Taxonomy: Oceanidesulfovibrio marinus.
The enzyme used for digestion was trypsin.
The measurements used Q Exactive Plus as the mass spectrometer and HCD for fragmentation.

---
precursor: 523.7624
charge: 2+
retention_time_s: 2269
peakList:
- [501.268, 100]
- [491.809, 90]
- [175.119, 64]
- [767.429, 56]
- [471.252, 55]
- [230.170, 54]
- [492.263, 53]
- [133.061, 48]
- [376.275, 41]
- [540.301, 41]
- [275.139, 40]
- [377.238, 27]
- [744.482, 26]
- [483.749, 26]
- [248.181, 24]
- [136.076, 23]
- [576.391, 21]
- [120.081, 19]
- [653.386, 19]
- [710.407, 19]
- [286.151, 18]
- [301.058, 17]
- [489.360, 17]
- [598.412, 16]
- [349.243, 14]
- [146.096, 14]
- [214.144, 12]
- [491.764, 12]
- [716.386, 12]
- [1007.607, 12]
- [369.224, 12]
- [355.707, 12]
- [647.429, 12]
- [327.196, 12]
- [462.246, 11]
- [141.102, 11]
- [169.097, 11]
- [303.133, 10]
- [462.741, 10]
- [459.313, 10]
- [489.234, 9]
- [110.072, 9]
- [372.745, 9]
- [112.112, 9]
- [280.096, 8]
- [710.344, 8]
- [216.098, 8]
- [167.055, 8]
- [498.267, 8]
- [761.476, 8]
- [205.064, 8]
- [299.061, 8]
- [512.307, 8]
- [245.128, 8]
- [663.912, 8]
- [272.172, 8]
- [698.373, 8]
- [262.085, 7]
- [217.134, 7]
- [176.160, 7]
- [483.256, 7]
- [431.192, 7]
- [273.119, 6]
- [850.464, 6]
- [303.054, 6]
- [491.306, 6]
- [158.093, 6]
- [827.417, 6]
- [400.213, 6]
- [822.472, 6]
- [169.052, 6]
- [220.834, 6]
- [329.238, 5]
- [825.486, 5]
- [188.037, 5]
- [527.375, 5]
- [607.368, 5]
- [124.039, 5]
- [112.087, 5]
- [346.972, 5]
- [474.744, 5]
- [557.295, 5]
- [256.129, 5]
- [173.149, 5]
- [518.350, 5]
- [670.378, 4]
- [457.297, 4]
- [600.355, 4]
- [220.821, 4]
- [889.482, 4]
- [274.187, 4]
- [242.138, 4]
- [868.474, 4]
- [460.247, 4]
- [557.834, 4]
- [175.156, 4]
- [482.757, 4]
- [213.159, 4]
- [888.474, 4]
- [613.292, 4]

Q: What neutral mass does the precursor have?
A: The value is 1045.510 Da, the product of (m/z − 1.00728) and 2.

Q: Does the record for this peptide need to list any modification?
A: Reportable modification: yes; a TMT 6/10/11-plex tag on the N-terminus and oxidation on M6.

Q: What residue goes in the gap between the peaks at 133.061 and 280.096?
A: The peaks are 147.035 apart, matching methionine (M) with oxidation with residue mass 147.035.

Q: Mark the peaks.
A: 767.429 [b5], 230.170 [cleaved tag], 133.061 [y1], 540.301 [b2], 377.238 [b1], 136.076 [immonium Y], 120.081 [immonium F], 653.386 [b3], 710.407 [b4], 349.243 [a1], 491.764 [parent-CH4SO++], 280.096 [y2], 216.098 [y2-CH4SO], 512.307 [a2], 262.085 [y2-H2O], 273.119 [y3-CH4SO], 850.464 [b6-CH4SO]

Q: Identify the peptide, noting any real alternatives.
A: [+229.1629]-FYLGGM[+15.9949]N (confidence 0.99)

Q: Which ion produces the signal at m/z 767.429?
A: m/z 767.429 is labelled b5, which refers to the first 5 residues (FYLGG), charge 1+.

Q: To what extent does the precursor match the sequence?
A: The error is -0.3 ppm relative to the theoretical m/z of 523.7626.

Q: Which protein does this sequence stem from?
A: Outer membrane protein assembly factor BamA (bamA, A0A6P1ZCM2), residues 777 to 783.